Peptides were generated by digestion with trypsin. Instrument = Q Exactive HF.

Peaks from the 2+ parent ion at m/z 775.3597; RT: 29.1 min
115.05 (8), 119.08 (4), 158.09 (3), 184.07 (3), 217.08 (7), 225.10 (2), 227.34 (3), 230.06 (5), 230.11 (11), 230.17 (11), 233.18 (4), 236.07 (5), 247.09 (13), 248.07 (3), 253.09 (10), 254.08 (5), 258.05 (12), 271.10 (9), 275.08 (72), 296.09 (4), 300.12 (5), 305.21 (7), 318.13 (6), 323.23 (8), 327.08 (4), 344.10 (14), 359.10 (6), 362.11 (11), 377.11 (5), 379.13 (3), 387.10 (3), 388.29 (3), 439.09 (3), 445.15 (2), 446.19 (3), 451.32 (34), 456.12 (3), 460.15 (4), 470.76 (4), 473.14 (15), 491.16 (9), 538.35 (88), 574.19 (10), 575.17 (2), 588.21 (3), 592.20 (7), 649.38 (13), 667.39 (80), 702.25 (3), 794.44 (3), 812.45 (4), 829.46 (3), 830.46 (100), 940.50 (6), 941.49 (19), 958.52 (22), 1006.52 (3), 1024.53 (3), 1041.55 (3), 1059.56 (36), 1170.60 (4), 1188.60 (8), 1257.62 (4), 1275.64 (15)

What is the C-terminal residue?
That is lysine (K).

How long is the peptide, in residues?
Length: 10 residues.

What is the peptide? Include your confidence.
NC[Carbamidomethyl]SETQYESK[TMTpro]
Confidence: 0.99

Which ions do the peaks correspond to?
217.08 -> internal SE; 230.06 -> internal C[Carbamidomethyl]S-18; 230.11 -> internal TQ; 247.09 -> a2; 248.07 -> internal C[Carbamidomethyl]S; 258.05 -> b2-17; 275.08 -> b2; 300.12 -> internal SET-18; 305.21 -> intact tag; 318.13 -> internal SET; 344.10 -> b3-18; 359.10 -> internal C[Carbamidomethyl]SE-18; 362.11 -> b3; 377.11 -> internal C[Carbamidomethyl]SE; 446.19 -> internal SETQ; 451.32 -> y1; 470.76 -> y5-18^2+; 473.14 -> b4-18; 491.16 -> b4; 538.35 -> y2; 574.19 -> b5-18; 575.17 -> b5-17; 592.20 -> b5; 649.38 -> y3-18; 667.39 -> y3; 702.25 -> b6-18; 812.45 -> y4-18; 830.46 -> y4; 940.50 -> y5-18; 941.49 -> y5-17; 958.52 -> y5; 1041.55 -> y6-18; 1059.56 -> y6; 1170.60 -> y7-18; 1188.60 -> y7; 1257.62 -> y8-18; 1275.64 -> y8

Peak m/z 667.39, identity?
m/z 667.39: y3, the last 3 residues (ESK), charge 1+.